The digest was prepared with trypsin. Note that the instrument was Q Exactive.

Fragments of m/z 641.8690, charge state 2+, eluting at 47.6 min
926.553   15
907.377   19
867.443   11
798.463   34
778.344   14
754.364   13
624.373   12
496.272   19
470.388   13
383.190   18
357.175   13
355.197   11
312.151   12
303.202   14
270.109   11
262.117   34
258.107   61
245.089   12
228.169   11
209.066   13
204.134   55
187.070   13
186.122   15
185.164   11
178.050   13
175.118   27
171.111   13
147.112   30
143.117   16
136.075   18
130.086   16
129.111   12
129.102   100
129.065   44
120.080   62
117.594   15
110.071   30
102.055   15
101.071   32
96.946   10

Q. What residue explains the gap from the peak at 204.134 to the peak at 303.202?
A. Observed difference: 99.068. Matching residue: valine (V). Residue mass: 99.068.

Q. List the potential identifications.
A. {"GAEVKPGDILVGK": "99%"}

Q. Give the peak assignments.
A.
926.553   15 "y9"
907.377   19 "?"
867.443   11 "b9"
798.463   34 "y8"
778.344   14 "?"
754.364   13 "b8"
624.373   12 "?"
496.272   19 "int(PGDIL)"
470.388   13 "?"
383.190   18 "int(PGDI)"
357.175   13 "b4"
355.197   11 "?"
312.151   12 "?"
303.202   14 "y3"
270.109   11 "int(PGD)"
262.117   34 "?"
258.107   61 "b3"
245.089   12 "?"
228.169   11 "?"
209.066   13 "?"
204.134   55 "y2"
187.070   13 "?"
186.122   15 "y2-H2O"
185.164   11 "?"
178.050   13 "?"
175.118   27 "?"
171.111   13 "?"
147.112   30 "y1"
143.117   16 "?"
136.075   18 "?"
130.086   16 "y1-NH3"
129.111   12 "?"
129.102   100 "y1-H2O"
129.065   44 "b2"
120.080   62 "?"
117.594   15 "?"
110.071   30 "?"
102.055   15 "immonium E"
101.071   32 "a2"
96.946   10 "?"